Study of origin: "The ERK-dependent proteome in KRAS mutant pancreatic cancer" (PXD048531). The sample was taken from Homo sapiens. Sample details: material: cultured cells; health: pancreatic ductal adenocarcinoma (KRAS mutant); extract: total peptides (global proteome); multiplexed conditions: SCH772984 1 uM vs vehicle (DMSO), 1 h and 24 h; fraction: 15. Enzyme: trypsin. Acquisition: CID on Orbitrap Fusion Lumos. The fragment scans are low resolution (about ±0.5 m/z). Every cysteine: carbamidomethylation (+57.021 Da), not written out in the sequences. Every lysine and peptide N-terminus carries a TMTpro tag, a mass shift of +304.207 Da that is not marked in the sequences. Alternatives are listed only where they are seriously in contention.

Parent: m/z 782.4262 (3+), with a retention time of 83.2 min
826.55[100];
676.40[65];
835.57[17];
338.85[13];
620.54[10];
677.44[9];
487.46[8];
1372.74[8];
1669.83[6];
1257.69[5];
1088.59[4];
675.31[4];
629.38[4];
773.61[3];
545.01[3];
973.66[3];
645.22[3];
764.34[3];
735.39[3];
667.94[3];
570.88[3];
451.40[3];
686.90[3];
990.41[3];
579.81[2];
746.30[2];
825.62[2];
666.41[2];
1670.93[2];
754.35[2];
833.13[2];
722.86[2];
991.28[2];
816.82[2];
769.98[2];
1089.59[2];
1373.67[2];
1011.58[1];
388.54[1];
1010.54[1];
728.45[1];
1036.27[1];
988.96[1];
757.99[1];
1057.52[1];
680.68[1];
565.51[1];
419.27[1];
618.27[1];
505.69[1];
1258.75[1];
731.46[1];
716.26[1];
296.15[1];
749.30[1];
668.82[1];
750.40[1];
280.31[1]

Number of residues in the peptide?
15 residues long.

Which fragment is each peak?
451.40 y1; 676.40 y3; 338.85 y3 2+; 973.66 y6; 487.46 y6 2+; 1088.59 y7; 545.01 y7 2+; 579.81 b7 2+; 1257.69 b8; 629.38 b8 2+; 1372.74 b9; 686.90 b9 2+; 735.39 b10 2+; 1669.83 b12; 835.57 b12 2+; 570.88 b7-H2O 2+; 620.54 b8-H2O 2+; 826.55 b12-H2O 2+; 677.44 y3 isotope; 1089.59 y7 isotope; 1258.75 b8 isotope; 1373.67 b9 isotope; 1670.93 b12 isotope

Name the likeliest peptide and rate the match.
1. NPEPWETVDPTVPQK (0.99)

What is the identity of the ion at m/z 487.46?
Identity of m/z 487.46: y6 2+ - the last 6 residues (PTVPQK), charge 2+.

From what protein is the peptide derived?
Normal mucosa of esophagus-specific gene 1 protein (NMES1, Q9C002), residues 47 to 61.

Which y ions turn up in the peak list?
y1, y3, y6 and y7.